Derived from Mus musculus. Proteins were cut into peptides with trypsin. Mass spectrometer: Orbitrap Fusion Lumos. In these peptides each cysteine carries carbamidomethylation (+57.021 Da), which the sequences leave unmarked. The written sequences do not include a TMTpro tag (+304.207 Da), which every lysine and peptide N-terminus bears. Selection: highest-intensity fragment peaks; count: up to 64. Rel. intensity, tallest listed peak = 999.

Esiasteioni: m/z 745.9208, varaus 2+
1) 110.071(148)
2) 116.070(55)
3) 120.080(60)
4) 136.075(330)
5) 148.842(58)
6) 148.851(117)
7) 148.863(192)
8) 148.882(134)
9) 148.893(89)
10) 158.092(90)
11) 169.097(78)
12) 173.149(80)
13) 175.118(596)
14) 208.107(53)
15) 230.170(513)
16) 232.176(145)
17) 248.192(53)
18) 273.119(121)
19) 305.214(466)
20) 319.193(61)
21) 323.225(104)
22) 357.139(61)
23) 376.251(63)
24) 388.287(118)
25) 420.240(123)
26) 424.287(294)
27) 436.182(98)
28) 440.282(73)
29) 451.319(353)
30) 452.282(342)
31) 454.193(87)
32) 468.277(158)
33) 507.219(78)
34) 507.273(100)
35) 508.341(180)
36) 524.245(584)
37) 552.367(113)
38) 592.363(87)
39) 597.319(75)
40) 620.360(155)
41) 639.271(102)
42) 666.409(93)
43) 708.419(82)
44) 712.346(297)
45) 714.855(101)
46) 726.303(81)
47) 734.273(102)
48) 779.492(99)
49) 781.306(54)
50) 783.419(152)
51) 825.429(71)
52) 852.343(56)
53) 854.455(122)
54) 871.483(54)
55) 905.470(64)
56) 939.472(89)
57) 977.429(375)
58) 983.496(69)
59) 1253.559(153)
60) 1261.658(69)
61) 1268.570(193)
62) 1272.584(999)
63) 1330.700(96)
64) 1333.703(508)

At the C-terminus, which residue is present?
Lysine (K).

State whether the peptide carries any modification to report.
Modifications to report: none.

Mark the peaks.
{"451.319": "y1 +K", "552.367": "y2 +T", "666.409": "y3 +N", "779.492": "y4 +L", "468.277": "b1 +Y", "597.319": "b2 +E", "712.346": "b3 +D", "825.429": "b4 +L", "939.472": "b5 +N", "440.282": "a1", "136.075": "imm Y", "305.214": "cleaved tag"}

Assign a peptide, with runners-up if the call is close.
- YEDLNTK [confident, 99%]